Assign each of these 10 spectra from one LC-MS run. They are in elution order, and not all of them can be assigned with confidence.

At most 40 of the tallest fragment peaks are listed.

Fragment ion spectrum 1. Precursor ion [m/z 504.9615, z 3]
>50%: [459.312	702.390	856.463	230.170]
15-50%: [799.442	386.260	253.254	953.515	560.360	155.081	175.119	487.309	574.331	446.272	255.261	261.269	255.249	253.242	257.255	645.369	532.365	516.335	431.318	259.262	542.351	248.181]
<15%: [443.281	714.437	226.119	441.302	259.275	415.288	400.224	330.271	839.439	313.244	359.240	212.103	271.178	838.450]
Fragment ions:
| m/z | ion |
|---|---|
| 155.081 | int PG |
| 175.119 | y1 |
| 212.103 | int GPG |
| 226.119 | int PGA |
| 230.170 | tag ion |
| 271.178 | y2-17 |
| 359.240 | y3 |
| 400.224 | y8(2+) |
| 431.318 | a2 |
| 441.302 | b2-18 |
| 446.272 | y4 |
| 459.312 | b2 |
| 532.365 | a3 |
| 542.351 | b3-18 |
| 560.360 | b3 |
| 574.331 | y5 |
| 645.369 | y6 |
| 702.390 | y7 |
| 714.437 | b5 |
| 799.442 | y8 |
| 838.450 | y9-18 |
| 839.439 | y9-17 |
| 856.463 | y9 |
| 953.515 | y10 |
Interpretation: TK(+229.16)TPGPGAQSALR
Confidence in the match: near certain
Next best: nothing close
Chemical formula: C62[13C]4H114N19[15N]O20
Organism: Mytilus galloprovincialis

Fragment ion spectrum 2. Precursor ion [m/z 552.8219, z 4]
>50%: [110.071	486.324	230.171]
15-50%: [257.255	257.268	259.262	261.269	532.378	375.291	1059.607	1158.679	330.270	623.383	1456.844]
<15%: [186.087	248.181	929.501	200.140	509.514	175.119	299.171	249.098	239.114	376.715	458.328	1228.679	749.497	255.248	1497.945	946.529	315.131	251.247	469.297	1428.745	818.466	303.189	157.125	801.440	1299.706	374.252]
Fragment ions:
| m/z | ion |
|---|---|
| 110.071 | immonium H |
| 175.119 | y1 |
| 186.087 | int AN |
| 230.171 | tag ion |
| 299.171 | int ANI |
| 303.189 | b3-18(2+) |
| 315.131 | int EAN |
| 330.270 | a1 |
| 376.715 | b4(2+) |
| 458.328 | a2 |
| 469.297 | b2-17 |
| 486.324 | b2 |
| 532.378 | y2 |
| 623.383 | b3 |
| 801.440 | y5-17 |
| 818.466 | y5 |
| 929.501 | y6-17 |
| 946.529 | y6 |
| 1059.607 | y7 |
| 1158.679 | y8 |
| 1456.844 | y11 |
Interpretation: (+229.16)-KQHEANIVLQNGDK(+229.16)R
Confidence in the match: likely
Next best: K(+229.16)QHEANIVLQNGDK(+229.16)R (long shot)

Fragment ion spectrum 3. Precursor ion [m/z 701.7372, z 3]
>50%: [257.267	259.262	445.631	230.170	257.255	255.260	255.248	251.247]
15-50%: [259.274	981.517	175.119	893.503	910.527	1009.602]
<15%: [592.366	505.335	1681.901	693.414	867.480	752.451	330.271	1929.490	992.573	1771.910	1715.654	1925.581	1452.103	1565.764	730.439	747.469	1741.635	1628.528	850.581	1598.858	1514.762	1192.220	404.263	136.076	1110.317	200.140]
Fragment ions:
| m/z | ion |
|---|---|
| 136.076 | immonium Y |
| 175.119 | y1 |
| 230.170 | tag ion |
| 330.271 | a1 |
| 505.335 | b2 |
| 592.366 | b3 |
| 693.414 | b4 |
| 730.439 | y4-17 |
| 747.469 | y4 |
| 867.480 | b6 |
| 893.503 | y5-17 |
| 910.527 | y5 |
| 981.517 | b7 |
| 992.573 | y6-17 |
| 1009.602 | y6 |
| 1598.858 | y12 |
Interpretation: K(+229.16)FSTSSNIVYNTK(+229.16)R
Confidence in the match: likely
Next best: (+229.16)-KFSTSSNIVYNTK(+229.16)R (long shot)
Organism: Mytilus galloprovincialis

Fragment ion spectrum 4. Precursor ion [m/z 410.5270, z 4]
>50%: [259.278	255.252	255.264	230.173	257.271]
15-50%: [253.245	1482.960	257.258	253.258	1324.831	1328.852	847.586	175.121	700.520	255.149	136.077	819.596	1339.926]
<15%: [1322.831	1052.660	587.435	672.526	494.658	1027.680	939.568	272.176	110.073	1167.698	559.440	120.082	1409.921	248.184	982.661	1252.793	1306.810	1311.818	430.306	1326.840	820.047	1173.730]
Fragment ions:
| m/z | ion |
|---|---|
| 120.082 | immonium F |
| 136.077 | immonium Y |
| 175.121 | y1 |
| 230.173 | tag ion |
| 255.149 | y2-17 |
| 272.176 | y2 |
| 559.440 | a1 |
| 587.435 | b1 |
| 672.526 | a2 |
| 700.520 | b2 |
| 819.596 | a3 |
| 820.047 | p(2+) |
| 847.586 | b3 |
| 939.568 | y5 |
| 1052.660 | y6 |
Interpretation: (+229.16)-K(+229.16)LFYK(+229.16)PR
Confidence in the match: near certain
Next best: nothing close
Chemical formula: C71[13C]12H134N15[15N]3O15
Organism: Mytilus galloprovincialis
Cleavage: one end was not made by the enzyme

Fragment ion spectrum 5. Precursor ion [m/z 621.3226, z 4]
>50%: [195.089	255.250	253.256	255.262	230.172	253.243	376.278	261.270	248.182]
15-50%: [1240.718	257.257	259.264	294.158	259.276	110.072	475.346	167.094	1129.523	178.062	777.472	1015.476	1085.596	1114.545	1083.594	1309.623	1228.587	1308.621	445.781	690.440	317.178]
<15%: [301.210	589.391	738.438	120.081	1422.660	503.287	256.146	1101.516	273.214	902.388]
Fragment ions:
| m/z | ion |
|---|---|
| 110.072 | immonium H |
| 167.094 | a2 |
| 195.089 | b2 |
| 230.172 | tag ion |
| 294.158 | b3 |
| 376.278 | y1 |
| 475.346 | y2 |
| 589.391 | y3 |
| 690.440 | y4 |
| 777.472 | y5 |
| 1308.621 | b12 |
| 1309.623 | b12 iso1 |
| 1422.660 | b13 |
Interpretation: GHVLEIRGESDDNPWSTNVK(+229.16)
Confidence in the match: very likely
Next best: nothing close
Chemical formula: C104[13C]4H169N30[15N]O36
Organism: Mytilus galloprovincialis

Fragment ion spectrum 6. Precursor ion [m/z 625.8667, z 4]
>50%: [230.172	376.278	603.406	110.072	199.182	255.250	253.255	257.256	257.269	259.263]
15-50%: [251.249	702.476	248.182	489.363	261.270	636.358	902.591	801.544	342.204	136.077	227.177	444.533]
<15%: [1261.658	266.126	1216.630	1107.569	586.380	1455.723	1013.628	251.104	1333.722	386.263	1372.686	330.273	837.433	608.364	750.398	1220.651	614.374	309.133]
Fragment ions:
| m/z | ion |
|---|---|
| 110.072 | immonium H |
| 136.077 | immonium Y |
| 199.182 | a2 |
| 227.177 | b2 |
| 230.172 | tag ion |
| 266.126 | int HQ |
| 309.133 | int GNH |
| 342.204 | b3 |
| 376.278 | y1 |
| 489.363 | y2 |
| 586.380 | y3-17 |
| 603.406 | y3 |
| 636.358 | int DYK(+229.16) |
| 702.476 | y4 |
| 750.398 | int DYK(+229.16)N |
| 801.544 | y5 |
| 902.591 | y6 |
| 1013.628 | y7-17 |
Interpretation: LLDYK(+229.16)NSVGNHQTVVNLK(+229.16)
Confidence in the match: near certain
Next best: nothing close
Chemical formula: C106[13C]8H188N28[15N]2O32
Organism: Mytilus galloprovincialis

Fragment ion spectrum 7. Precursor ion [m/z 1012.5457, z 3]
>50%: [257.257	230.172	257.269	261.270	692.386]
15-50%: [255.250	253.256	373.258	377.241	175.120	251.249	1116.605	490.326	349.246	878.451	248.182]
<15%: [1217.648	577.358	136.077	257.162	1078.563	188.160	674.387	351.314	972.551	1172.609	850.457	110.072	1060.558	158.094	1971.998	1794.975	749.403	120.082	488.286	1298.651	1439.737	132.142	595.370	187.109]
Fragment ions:
| m/z | ion |
|---|---|
| 120.082 | immonium F |
| 136.077 | immonium Y |
| 158.094 | y1-17 |
| 175.120 | y1 |
| 187.109 | int VS |
| 230.172 | tag ion |
| 257.162 | y2-17 |
| 349.246 | a1 |
| 373.258 | y3 |
| 377.241 | b1 |
| 488.286 | y4 |
| 490.326 | b2 |
| 577.358 | b3 |
| 674.387 | y6 |
| 692.386 | b4 |
| 749.403 | b5 |
| 850.457 | a6 |
| 878.451 | b6 |
| 972.551 | y9 |
| 1060.558 | b8-18 |
| 1078.563 | b8 |
| 1116.605 | y11 |
| 1217.648 | y12 |
| 1298.651 | b10 |
Interpretation: (+229.16)-FLSN(+0.98)GELSYGYK(+229.16)TGSAQVSVDVVR
Confidence in the match: near certain
Next best: nothing close
Chemical formula: C130[13C]8H217N31[15N]2O43

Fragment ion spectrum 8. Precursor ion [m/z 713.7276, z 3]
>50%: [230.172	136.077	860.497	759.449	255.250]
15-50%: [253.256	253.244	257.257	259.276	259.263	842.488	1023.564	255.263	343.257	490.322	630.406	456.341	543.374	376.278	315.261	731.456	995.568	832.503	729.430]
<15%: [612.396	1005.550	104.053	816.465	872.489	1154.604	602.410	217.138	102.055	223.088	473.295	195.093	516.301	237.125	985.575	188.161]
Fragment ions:
| m/z | ion |
|---|---|
| 102.055 | immonium E |
| 104.053 | immonium M |
| 136.077 | immonium Y |
| 230.172 | tag ion |
| 315.261 | a1 |
| 343.257 | b1 |
| 376.278 | y1 |
| 456.341 | b2 |
| 473.295 | y2-17 |
| 490.322 | y2 |
| 543.374 | b3 |
| 602.410 | a4 |
| 612.396 | b4-18 |
| 630.406 | b4 |
| 731.456 | a5 |
| 759.449 | b5 |
| 832.503 | a6 |
| 842.488 | b6-18 |
| 860.497 | b6 |
| 872.489 | y5 |
| 985.575 | y6 |
| 995.568 | a7 |
| 1005.550 | b7-18 |
| 1023.564 | b7 |
| 1154.604 | b8 |
Interpretation: (+229.16)-LLSSETYMLVN(-17.03)WNK(+229.16)
Confidence in the match: likely
Next best: nothing close

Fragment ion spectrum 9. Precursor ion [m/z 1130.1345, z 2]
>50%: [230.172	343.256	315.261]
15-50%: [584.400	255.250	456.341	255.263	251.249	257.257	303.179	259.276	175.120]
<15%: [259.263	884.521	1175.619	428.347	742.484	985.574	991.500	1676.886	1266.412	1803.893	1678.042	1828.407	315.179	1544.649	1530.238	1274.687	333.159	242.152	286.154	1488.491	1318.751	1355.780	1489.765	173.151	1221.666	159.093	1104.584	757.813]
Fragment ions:
| m/z | ion |
|---|---|
| 159.093 | immonium W |
| 175.120 | y1 |
| 230.172 | tag ion |
| 242.152 | int IQ |
| 286.154 | y2-17 |
| 303.179 | y2 |
| 315.261 | a1 |
| 333.159 | int FGQ |
| 343.256 | b1 |
| 428.347 | a2 |
| 456.341 | b2 |
| 584.400 | b3 |
| 884.521 | b5 |
| 985.574 | b6 |
| 991.500 | y8 |
| 1104.584 | y9 |
| 1175.619 | y10 |
| 1274.687 | y11 |
| 1489.765 | y13 |
Interpretation: (+229.16)-LIQWNTVAINFGQLEQR
Confidence in the match: likely
Next best: nothing close

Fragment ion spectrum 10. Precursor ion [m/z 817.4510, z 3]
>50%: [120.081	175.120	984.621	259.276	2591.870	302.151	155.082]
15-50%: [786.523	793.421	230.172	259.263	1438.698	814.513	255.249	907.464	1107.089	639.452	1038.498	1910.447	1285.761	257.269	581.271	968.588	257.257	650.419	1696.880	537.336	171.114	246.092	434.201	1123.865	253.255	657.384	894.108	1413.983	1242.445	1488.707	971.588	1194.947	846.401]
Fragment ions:
| m/z | ion |
|---|---|
| 120.081 | immonium F |
| 175.120 | y1 |
| 230.172 | tag ion |
| 302.151 | int PGF |
| 434.201 | y4 |
| 537.336 | b3-17 |
| 581.271 | y5 |
| 650.419 | b4-17 |
| 657.384 | b10(2+) |
| 786.523 | a5 |
| 793.421 | y7 |
| 814.513 | b5 |
| 907.464 | y8 |
| 1038.498 | y9 |
Interpretation: (+229.16)-RPAIFPTPGFVMNIVFGSDR
Confidence in the match: very likely
Next best: nothing close
Chemical formula: C111[13C]4H177N28[15N]O28S
Organism: Mytilus galloprovincialis
Cleavage: one end was not made by the enzyme

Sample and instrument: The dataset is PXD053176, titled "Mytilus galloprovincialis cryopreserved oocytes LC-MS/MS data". The specimen is from Mytilus galloprovincialis. Sample details: material: oocytes; multiplexed conditions: seawater control, DMSO 1.5 M, ethylene glycol 1.5 M, each cryoprotectant with flash freezing or monitored slow freezing; fraction: 8. The protease used was trypsin. MS/MS acquired on LTQ Orbitrap Elite.